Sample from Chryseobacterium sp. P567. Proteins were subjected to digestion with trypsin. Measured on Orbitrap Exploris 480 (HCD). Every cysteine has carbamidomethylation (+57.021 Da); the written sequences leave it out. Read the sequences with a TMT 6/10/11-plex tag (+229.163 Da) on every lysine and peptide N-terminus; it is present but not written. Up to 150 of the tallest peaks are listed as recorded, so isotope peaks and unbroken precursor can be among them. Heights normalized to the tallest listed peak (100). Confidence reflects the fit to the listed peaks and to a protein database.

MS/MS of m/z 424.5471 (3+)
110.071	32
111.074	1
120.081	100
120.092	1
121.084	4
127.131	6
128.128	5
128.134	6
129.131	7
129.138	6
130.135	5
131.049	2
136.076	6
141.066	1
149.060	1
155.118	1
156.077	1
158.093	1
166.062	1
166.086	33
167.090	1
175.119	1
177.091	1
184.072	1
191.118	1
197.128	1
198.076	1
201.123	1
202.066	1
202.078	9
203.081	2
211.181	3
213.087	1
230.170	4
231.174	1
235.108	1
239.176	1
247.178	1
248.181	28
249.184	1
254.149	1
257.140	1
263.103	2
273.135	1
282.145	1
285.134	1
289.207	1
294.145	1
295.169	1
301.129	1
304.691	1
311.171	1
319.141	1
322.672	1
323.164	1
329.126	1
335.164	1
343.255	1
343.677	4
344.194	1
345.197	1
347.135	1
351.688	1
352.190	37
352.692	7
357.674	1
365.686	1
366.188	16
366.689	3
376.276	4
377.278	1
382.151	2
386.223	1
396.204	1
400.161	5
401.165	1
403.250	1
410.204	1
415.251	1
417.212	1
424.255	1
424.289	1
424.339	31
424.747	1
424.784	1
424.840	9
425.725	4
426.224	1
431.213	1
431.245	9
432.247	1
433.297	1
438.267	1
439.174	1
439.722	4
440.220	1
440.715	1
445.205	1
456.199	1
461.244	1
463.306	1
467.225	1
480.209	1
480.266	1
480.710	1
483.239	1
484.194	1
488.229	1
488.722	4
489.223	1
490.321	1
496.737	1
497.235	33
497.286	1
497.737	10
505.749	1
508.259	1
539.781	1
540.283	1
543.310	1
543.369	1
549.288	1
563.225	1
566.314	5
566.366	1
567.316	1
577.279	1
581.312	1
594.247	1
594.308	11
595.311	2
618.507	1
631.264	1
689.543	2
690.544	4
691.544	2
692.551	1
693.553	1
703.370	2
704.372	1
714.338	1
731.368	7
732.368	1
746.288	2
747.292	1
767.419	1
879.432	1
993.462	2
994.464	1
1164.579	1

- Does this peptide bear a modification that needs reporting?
  None to report.

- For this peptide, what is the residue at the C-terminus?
  Residue: phenylalanine (F).

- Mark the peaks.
  - 110.071: imm(H)
- 111.074: imm(H) 13C
- 120.081: imm(F)
- 121.084: imm(F) 13C
- 127.131: reporter
- 128.128: reporter
- 128.134: reporter
- 129.131: reporter
- 129.138: reporter
- 130.135: reporter
- 136.076: imm(Y)
- 166.086: y1
- 167.090: y1 13C
- 230.170: whole tag
- 231.174: whole tag 13C
- 235.108: internal FD-CO
- 257.140: internal HF-CO
- 263.103: internal FD
- 273.135: internal YH-CO
- 285.134: internal HF
- 301.129: internal YH
- 357.674: b4-NH3++
- 366.188: b4++
- 366.689: b4++ 13C
- 400.161: internal HFD
- 401.165: internal HFD 13C
- 403.250: a2
- 431.213: b5-NH3++
- 431.245: b2
- 432.247: b2 13C
- 439.722: b5++
- 440.220: b5++ 13C
- 488.229: b6-H2O++
- 488.722: b6-NH3++
- 489.223: b6-NH3++ 13C
- 497.235: b6++
- 497.737: b6++ 13C
- 563.225: internal YHFD
- 566.314: a3
- 567.316: a3 13C
- 577.279: b3-NH3
- 594.308: b3
- 595.311: b3 13C
- 703.370: a4
- 704.372: a4 13C
- 714.338: b4-NH3
- 731.368: b4
- 732.368: b4 13C
- 993.462: b6
- 994.464: b6 13C

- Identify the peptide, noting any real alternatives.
  NSYHFDIF
ID confidence: 98%

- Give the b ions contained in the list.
  b2, b3, b4, b5 and b6.